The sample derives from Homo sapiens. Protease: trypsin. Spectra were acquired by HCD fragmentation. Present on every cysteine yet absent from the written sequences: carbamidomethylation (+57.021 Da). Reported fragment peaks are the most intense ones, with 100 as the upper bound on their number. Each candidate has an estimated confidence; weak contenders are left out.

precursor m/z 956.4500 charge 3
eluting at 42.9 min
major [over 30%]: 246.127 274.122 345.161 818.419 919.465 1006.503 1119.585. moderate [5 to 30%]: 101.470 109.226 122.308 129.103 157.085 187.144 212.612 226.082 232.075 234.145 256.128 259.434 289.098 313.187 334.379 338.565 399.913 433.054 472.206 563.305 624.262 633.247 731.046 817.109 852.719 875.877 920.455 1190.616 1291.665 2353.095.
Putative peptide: CIACQCPSKQNQTTAISTPASSEISK (highly likely, 90%)
Theoretical neutral mass: 2866.3259 Da
Cleavages seen: 11 of 25
Protein match: E3 SUMO-protein ligase RanBP2 (RANBP2, P49792)
Peaks accounted for: 129.103 is y1-H2O | 232.075 is int(AC) | 234.145 is y2 | 246.127 is a2 | 256.128 is int(PAS) | 274.122 is b2 | 289.098 is int(CQ) | 313.187 is int(PSK) | 345.161 is b3 | 472.206 is int(PASSE) | 563.305 is y5 | 633.247 is b5 | 818.419 is y8 | 919.465 is y9 | 1006.503 is y10 | 1119.585 is y11 | 1190.616 is y12 | 1291.665 is y13